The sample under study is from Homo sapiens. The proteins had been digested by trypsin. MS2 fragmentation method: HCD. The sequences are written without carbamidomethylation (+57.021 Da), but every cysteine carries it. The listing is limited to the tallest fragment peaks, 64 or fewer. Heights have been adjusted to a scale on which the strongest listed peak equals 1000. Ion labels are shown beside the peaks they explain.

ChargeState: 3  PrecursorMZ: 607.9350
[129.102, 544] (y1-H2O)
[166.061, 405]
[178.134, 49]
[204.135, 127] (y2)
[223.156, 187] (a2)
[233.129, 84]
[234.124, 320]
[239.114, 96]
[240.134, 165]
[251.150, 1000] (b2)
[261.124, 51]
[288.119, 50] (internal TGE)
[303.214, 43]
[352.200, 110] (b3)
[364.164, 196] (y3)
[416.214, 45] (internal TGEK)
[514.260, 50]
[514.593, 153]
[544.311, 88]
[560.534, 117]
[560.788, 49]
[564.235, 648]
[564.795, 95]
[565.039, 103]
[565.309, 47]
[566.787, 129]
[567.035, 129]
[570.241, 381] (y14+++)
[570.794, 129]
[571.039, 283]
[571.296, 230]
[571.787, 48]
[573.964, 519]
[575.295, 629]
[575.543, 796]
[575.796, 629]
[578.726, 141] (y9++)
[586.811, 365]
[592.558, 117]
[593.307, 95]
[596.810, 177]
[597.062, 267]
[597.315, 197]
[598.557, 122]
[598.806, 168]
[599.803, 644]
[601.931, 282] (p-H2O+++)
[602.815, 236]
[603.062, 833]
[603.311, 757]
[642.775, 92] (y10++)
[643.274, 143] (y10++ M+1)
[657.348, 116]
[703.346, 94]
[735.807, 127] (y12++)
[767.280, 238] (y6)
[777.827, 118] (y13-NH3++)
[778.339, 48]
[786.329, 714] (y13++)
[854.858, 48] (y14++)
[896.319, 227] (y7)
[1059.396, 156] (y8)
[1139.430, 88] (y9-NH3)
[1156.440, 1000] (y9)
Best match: IHTGEKPYQ[+0.9840]CNECGK [0.35] / IHTGEKPYECDQCGK [0.15] / LHTGEKPYQ[+0.9840]CNECGK [0.05]
Measured neutral mass: 1820.783 Da